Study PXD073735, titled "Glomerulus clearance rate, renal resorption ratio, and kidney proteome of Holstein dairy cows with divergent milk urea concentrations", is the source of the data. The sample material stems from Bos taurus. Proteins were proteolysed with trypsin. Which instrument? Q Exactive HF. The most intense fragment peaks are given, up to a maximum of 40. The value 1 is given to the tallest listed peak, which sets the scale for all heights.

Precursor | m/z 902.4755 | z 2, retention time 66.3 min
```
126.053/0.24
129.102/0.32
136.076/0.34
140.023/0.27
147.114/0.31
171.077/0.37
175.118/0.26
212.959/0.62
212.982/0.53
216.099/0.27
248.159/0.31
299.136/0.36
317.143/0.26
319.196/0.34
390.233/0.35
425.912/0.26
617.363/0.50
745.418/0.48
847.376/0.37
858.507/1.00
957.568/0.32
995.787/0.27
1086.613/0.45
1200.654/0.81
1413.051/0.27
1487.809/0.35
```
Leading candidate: STQSSLNEVIQNLAATK (0.99)
PTMs: none
Formula: C75H130N22O29
Calculated mass: 1802.9374 Da
Intensity explained: 70%
Peptide ends: one end was not made by the enzyme
Order taken from the database: S1-Q3, S4-L6, N12-L13
Marked peaks:
m/z 147.114: y(1)
m/z 248.159: y(2)
m/z 319.196: y(3)
m/z 390.233: y(4)
m/z 617.363: y(6)
m/z 745.418: y(7)
m/z 858.507: y(8)
m/z 957.568: y(9)
m/z 1086.613: y(10)
m/z 1200.654: y(11)
m/z 1487.809: y(14)
m/z 317.143: b(3)
m/z 847.376: b(8)
m/z 129.102: y(1)-H2O
m/z 171.077: b(2)-H2O
m/z 299.136: b(3)-H2O
m/z 216.099: int QS